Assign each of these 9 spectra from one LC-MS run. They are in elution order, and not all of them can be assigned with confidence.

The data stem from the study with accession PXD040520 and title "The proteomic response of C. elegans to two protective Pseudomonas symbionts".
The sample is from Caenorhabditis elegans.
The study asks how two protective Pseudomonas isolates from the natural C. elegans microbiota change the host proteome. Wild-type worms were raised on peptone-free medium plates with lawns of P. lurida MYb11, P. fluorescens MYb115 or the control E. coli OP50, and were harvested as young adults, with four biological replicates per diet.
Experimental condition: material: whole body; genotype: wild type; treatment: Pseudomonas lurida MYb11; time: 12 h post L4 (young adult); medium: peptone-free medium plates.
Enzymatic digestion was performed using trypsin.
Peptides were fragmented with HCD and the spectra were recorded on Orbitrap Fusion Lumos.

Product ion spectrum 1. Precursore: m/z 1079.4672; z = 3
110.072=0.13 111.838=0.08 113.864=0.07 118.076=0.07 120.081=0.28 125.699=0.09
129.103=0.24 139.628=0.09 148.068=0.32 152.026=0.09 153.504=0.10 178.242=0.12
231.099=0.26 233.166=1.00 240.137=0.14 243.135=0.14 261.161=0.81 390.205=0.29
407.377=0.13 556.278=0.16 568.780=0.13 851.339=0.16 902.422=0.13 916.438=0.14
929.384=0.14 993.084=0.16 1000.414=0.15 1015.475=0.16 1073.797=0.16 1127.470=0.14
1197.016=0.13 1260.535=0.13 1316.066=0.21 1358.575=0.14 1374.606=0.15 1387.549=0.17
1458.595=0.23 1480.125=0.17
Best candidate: FLETN[+0.9840]GKEGAGASEEEKAEEEADEEGHTEL
Reliability: 0.90
Precursor mass error: -0.1 ppm | Matched intensity: 64% | Protein's organism: Caenorhabditis elegans
Peaks accounted for: a2 233.166, b2 261.161, b3 390.205, immonium F 120.081, internal ET 231.099, y13 1458.595, y25++ 1316.066, b28-NH3++ 1480.125, y12 1387.549, y5 556.278, prec-NH3+++ 1073.797, b14-H2O 1374.606, y9 1000.414, y8 929.384, b18-H2O++ 916.438, y2-H2O 243.135, b8-H2O 902.422, immonium H 110.072

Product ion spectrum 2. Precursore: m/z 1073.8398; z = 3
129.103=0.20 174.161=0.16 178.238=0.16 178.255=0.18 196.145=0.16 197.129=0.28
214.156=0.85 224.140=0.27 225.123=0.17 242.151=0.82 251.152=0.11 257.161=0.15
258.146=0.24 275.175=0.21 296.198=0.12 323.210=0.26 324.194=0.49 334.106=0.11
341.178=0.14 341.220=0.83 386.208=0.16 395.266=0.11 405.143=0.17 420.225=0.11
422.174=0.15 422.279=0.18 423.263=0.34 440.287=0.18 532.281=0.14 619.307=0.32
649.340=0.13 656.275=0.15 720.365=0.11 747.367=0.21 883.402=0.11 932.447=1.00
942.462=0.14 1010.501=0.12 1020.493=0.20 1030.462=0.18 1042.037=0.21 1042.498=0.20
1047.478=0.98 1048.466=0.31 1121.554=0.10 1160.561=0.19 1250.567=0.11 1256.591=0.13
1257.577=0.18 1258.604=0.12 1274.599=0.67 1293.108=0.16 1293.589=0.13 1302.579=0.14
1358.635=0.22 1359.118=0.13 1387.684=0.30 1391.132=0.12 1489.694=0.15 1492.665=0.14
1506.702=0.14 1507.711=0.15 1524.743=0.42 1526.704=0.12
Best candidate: QLVVMGEM[+15.9949]NYGENTIHININ[+0.9840]GQQSQEQK
Reliability: 0.65
Also possible: QLVVM[+15.9949]GEMNYGENTIHININ[+0.9840]GQQSQEQK 0.20
Protein's organism: Caenorhabditis elegans
Peaks accounted for, assuming the first: y8 932.447, y9 1047.478, a2 214.156, b3 341.220, b2 242.151, y11 1274.599, b3-NH3 324.194, y13 1524.743, b4-NH3 423.263, y5 619.307, y12 1387.684, b2-H2O 224.140, b3-H2O 323.210, y2-NH3 258.146, y2 275.175, y6 747.367, y1-H2O 129.103, y10 1160.561, y11-NH3 1257.577, b4-H2O 422.279, b4 440.287, y9-NH3 1030.462, b2-NH3 225.123, y3-H2O 386.208, y2-H2O 257.161, y13-NH3 1507.711, y26++ 1489.694, y4 532.281, y11-H2O 1256.591, internal GEM[+15.9949] 334.106, internal IH 251.152

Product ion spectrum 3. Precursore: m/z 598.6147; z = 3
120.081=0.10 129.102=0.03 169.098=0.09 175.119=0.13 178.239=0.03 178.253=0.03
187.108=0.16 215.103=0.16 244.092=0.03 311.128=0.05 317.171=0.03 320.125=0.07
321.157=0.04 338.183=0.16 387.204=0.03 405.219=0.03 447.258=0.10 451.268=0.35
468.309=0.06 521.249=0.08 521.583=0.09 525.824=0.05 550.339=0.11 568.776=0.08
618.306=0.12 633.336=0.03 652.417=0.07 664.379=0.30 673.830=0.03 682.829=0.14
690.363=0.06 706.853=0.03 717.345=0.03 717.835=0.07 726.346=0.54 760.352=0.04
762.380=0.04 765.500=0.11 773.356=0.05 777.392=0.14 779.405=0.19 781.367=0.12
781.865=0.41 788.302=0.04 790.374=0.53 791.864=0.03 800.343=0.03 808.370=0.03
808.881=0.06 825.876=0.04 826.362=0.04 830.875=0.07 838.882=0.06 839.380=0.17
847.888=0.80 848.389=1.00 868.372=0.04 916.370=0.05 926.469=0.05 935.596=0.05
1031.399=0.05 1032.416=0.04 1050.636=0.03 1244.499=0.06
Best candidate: unknown

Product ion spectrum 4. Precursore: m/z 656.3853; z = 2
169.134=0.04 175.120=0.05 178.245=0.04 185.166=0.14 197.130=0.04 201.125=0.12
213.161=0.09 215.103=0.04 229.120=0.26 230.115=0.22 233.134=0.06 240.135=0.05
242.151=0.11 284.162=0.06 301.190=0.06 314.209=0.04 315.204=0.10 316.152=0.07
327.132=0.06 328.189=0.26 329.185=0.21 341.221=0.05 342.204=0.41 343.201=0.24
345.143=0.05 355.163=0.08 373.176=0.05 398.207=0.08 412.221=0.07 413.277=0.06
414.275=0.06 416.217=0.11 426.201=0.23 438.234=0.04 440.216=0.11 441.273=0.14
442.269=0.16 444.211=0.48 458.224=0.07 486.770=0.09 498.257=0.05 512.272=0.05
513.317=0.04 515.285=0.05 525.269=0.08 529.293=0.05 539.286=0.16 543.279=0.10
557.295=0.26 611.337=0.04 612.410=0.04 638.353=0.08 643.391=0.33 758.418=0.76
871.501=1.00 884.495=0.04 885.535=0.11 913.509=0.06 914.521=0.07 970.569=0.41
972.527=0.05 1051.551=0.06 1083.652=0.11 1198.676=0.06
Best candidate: IDIVIN[+0.9840]NAGILR
Reliability: 0.98
Precursor mass error: +0.2 ppm | Matched intensity: 50% | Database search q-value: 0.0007 | Protein's organism: Caenorhabditis elegans
Peaks accounted for: y8 871.501, y7 758.418, y9 970.569, b3 342.204, y6 643.391, b2 229.120, internal DIV 328.189, b4 441.273, internal IV-CO 185.166, a2 201.125, y10 1083.652, internal AGI 242.151, internal IV 213.161, y11 1198.676, a4 413.277, y1 175.120, a3 314.209

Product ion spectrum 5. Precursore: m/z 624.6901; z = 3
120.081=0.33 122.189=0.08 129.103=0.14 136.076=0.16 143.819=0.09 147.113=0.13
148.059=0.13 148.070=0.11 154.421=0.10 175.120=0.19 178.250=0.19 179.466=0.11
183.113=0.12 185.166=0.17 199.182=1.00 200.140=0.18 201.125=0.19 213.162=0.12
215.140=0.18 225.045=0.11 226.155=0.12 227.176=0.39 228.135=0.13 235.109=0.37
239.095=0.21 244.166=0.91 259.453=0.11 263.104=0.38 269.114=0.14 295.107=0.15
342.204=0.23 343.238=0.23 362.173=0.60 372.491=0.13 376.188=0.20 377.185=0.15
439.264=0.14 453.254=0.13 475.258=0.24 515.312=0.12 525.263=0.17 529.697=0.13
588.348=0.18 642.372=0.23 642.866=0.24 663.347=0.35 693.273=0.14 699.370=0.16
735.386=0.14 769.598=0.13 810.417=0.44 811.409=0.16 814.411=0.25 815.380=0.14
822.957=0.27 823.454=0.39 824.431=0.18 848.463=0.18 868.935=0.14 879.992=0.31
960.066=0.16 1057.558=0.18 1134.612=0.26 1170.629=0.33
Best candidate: ILDFVIIDKNEVEVPK as its M+1 isotope
Reliability: 0.99
Matched intensity: 43% | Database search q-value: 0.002 | Protein's organism: Caenorhabditis elegans
Peaks accounted for: a2 199.182, y2 244.166, internal DFV 362.173, y14++ M+1 823.454, b2 227.176, y10 1170.629, immonium F 120.081, y14++ 822.957, internal LDFV 475.258, b3 342.204, y11++ 642.372, y3 343.238, internal LDF 376.188, b5 588.348, y9 1057.558, y1-H2O 129.103, y1 147.113, y2-H2O 226.155

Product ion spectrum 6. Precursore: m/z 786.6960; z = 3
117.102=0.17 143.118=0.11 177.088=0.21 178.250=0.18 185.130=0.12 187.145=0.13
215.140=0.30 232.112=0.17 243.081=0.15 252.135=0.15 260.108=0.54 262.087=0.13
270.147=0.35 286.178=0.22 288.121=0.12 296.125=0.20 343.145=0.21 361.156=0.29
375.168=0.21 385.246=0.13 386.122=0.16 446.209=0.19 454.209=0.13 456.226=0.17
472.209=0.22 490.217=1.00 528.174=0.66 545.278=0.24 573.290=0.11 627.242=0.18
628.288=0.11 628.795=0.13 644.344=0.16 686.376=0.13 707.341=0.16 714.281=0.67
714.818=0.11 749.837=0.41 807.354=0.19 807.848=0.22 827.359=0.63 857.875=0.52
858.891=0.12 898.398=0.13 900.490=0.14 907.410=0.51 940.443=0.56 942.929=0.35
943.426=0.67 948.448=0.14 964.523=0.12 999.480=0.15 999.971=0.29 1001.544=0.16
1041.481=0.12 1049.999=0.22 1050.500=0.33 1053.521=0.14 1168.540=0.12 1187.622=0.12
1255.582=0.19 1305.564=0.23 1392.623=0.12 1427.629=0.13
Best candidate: VC[+57.0215]TLAVTDAGDSDIILSVPSESA plus a potassium ion in place of a proton (+37.956 Da), site not determined
Reliability: 0.90
Protein's organism: Caenorhabditis elegans
Peaks accounted for: y7 714.281, y5 528.174, y8 827.359, y9 940.443, b2 260.108, b3 361.156, b5 545.278, b13 1305.564, internal TLA 286.178, y2 177.088, internal C[+57.0215]TL 375.168, b3-H2O 343.145, y12 1255.582, internal C[+57.0215]TLA 446.209, y6 627.242, b4-H2O 456.226, a2 232.112, b6 644.344, y10 1053.521, internal TLAV 385.246, y14 1427.629, internal TDA 288.121, y11 1168.540

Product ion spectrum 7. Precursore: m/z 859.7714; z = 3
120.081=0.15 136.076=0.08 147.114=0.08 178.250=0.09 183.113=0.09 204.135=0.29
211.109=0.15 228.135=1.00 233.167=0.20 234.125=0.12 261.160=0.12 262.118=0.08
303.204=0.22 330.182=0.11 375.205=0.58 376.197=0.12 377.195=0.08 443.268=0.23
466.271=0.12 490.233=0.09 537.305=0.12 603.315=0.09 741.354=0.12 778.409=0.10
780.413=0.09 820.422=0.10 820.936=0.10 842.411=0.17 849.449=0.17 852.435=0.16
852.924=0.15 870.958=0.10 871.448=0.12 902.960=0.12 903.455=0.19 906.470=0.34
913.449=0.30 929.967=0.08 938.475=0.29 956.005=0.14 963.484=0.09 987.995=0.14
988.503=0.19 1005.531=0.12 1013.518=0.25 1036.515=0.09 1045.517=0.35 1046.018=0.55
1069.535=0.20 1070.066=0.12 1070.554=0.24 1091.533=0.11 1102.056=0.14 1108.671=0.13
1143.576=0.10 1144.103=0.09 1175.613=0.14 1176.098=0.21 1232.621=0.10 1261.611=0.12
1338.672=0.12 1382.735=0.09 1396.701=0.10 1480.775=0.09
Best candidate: no confident match

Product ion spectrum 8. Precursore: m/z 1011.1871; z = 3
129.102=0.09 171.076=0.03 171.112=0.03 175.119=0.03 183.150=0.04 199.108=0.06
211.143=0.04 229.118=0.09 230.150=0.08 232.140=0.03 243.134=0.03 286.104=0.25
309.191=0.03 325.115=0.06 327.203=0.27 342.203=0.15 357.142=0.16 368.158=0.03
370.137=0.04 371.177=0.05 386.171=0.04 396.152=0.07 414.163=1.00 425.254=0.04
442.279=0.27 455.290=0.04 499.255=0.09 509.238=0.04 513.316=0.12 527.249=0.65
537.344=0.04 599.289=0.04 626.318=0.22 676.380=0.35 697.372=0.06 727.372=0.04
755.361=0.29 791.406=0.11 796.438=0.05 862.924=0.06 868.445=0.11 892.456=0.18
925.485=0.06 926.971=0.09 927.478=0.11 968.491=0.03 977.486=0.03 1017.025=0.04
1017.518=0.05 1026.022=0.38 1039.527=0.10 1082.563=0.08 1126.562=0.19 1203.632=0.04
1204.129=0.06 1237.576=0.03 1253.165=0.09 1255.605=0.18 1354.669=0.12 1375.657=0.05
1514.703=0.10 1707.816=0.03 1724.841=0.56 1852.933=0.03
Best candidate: [+26.0157]-SGDAGIVELIPTKPLC[+57.0215]VESFTDYAPLGR
Reliability: 0.90
Precursor mass error: +0.7 ppm | Matched intensity: 94% | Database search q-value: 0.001 | Protein's organism: Caenorhabditis elegans
Peaks accounted for: b5 414.163, b6 527.249, y15 1724.841, y18++ 1026.022, y6 676.380, b8 755.361, internal PTK 327.203, y4 442.279, b3 286.104, b7 626.318, y10 1126.562, y8 892.456, y11 1255.605, b4 357.142, internal IVE 342.203, y5 513.316, y12 1354.669, y16++ M+1 927.478, b9 868.445, y7 791.406, y13 1514.703, y9 1039.527, y22++ 1253.165, internal VE 229.118, a6 499.255, y16++ 926.971, internal TK 230.150, y19++ 1082.563, b5-H2O 396.152, y15++ 862.924, y21++ M+1 1204.129, internal PTKPLC[+57.0215] 697.372, internal PT 199.108, y18-H2O++ M+1 1017.518, internal PLC[+57.0215] 371.177, y4-NH3 425.254, internal IP 211.143, y18-H2O++ 1017.025, b6-H2O 509.238, internal IVEL 455.290, y21++ 1203.632, internal PLC[+57.0215]VE 599.289, internal PTKPL 537.344, a5 386.171, internal IP-CO 183.150, internal EL 243.134, internal PTK-H2O 309.191, y2 232.140, y1 175.119, y17-H2O++ 968.491, y15-NH3 1707.816, internal GI 171.112, b2 171.076, y16 1852.933, y17++ 977.486

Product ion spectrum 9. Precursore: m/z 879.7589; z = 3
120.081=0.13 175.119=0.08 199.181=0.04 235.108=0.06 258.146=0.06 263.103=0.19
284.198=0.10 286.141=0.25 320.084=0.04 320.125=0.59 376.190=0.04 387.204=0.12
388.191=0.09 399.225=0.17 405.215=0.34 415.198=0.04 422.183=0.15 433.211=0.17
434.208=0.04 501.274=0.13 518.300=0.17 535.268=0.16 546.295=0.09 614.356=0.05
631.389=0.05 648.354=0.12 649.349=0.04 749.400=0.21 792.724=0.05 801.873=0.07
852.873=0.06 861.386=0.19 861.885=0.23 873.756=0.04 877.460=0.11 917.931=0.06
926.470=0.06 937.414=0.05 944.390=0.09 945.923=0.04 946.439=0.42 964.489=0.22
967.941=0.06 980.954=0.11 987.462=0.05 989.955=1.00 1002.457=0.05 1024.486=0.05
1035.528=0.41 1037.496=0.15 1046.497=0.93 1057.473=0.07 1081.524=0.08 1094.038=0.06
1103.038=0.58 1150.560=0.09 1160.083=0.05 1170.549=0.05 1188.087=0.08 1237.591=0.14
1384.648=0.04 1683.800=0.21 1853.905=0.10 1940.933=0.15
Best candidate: none found